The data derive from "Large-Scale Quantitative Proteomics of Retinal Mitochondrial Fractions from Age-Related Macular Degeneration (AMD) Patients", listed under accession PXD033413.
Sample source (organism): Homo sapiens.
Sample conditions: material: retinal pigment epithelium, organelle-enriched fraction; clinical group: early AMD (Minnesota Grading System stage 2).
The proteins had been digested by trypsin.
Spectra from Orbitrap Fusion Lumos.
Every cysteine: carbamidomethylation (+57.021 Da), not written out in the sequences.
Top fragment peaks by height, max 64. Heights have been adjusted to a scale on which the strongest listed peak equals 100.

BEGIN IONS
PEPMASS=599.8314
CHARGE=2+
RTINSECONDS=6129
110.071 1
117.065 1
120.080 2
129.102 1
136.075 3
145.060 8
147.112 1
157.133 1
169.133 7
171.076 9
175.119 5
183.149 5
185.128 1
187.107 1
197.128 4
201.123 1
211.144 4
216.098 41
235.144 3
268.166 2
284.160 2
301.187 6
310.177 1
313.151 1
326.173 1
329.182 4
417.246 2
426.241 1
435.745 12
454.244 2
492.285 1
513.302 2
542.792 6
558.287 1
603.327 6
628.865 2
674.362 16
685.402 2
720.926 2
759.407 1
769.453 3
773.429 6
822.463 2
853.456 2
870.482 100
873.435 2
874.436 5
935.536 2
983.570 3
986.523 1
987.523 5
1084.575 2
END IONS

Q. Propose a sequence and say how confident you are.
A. SGALPVAWLER, probability 99%

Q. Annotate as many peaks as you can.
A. 175.119 y1, 417.246 y3, 603.327 y4, 674.362 y5, 773.429 y6, 870.482 y7, 435.745 y7^2, 983.570 y8, 492.285 y8^2, 145.060 b2, 216.098 b3, 329.182 b4, 426.241 b5, 853.456 y7-17, 117.065 a2, 301.187 a4, 157.133 int. AL-28, 169.133 int. PV-28, 183.149 int. LP-28, 185.128 int. AL, 197.128 int. PV, 211.144 int. LP, 268.166 int. PVA, 454.244 int. PVAW

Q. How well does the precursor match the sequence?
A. The calculated m/z is 599.8326, so the error is -2.0 ppm.

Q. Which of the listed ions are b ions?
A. b2, b3, b4 and b5.

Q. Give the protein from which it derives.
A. GPI-anchor transamidase component GPAA1 (GPAA1, O43292), residues 84 to 94.

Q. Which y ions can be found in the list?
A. y1, y3, y4, y5, y6, y7 and y8.